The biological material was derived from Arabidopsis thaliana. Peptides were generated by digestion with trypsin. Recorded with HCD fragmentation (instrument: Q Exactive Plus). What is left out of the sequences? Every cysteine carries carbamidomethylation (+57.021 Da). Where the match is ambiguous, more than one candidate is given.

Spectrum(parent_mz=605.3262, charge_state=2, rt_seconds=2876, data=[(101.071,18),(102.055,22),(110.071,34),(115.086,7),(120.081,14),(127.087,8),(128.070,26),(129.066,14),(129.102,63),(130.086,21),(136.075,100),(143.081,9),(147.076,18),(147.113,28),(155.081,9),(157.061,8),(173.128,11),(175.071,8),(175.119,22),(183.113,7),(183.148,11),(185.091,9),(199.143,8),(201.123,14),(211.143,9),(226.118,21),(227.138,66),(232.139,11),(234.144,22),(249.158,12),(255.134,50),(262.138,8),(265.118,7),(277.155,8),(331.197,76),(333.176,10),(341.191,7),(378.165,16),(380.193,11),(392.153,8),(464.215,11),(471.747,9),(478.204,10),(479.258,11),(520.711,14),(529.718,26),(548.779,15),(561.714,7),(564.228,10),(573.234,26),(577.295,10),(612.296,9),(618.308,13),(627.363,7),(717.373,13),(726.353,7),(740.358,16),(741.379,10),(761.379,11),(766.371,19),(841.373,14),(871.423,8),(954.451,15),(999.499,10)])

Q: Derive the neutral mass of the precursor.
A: It is 1208.638 Da, since (m/z − 1.00728) × 2 gives that value.

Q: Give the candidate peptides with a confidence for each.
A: IPGPQVTADPSK [99%]

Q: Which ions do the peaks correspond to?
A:
101.07	immonium Q
129.10	y_1-H2O
130.09	y_1-NH3
147.11	y_1
183.15	a_2
211.14	b_2
234.14	y_2
331.20	y_3
380.19	internal PGPQ
471.75	y_9++
479.26	internal PGPQV
548.78	y_11++
612.30	internal PQVTAD
618.31	y_6
717.37	y_7
999.50	y_10

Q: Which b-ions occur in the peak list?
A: b2.

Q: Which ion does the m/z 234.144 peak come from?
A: The ion at m/z 234.144 is y_2, corresponding to the last 2 residues (SK), charge 1+.

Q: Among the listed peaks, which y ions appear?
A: y1, y2, y3, y6, y7, y9, y10 and y11.

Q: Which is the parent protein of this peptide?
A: Receptor-like protein kinase FERONIA (FER, Q9SCZ4), residues 422 to 433 (shared; other genes: 3).